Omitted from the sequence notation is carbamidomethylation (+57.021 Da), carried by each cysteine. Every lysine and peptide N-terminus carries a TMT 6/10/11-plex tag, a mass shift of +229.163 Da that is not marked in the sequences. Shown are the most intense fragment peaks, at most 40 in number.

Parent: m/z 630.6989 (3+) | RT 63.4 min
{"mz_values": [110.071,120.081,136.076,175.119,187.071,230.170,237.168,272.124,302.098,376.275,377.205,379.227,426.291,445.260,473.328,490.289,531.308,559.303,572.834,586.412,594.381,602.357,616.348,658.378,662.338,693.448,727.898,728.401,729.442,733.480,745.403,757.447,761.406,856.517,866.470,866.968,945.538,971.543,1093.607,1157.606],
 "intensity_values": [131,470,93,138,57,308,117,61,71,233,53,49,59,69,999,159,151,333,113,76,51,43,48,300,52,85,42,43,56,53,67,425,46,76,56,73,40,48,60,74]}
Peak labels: 376.275 y1, 473.328 y2, 237.168 y2²⁺, 586.412 y3, 733.480 y4, 377.205 b1, 490.289 b2, 658.378 b4, 757.447 b5, 856.517 b6, 971.543 b7, 1157.606 b9, 426.291 b2-CH4SO, 594.381 b4-CH4SO, 693.448 b5-CH4SO, 1093.607 b9-CH4SO, 945.538 precursor²⁺, 187.071 internal GE, 272.124 internal VDG, 302.098 internal DGE, 120.081 F immonium, 230.170 tag ion
Suggested sequence: M(ox)IPAVVDGEFLPK, very strong, 99%
Modified residues: oxidation on M1
Theoretical neutral mass: 1889.0738 Da
Matched intensity: 71%
Bonds covered: 10 of 12
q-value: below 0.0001
Protein: Pyrethroid hydrolase Ces2a (Ces2a, Q8QZR3)
Residues: 308-320
Organism: Mus musculus
Neutral mass: 1889.075 Da
Order not shown by the fragments: P3-A4, G8-E9

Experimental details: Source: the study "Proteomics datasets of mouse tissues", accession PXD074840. The sample derives from Mus musculus. Recorded for this sample: strain: C57BL/6N; sex: male and female mixed in TMT set. Protein cleavage by trypsin. Fragmentation was carried out by HCD, with Orbitrap Exploris 240 as the instrument.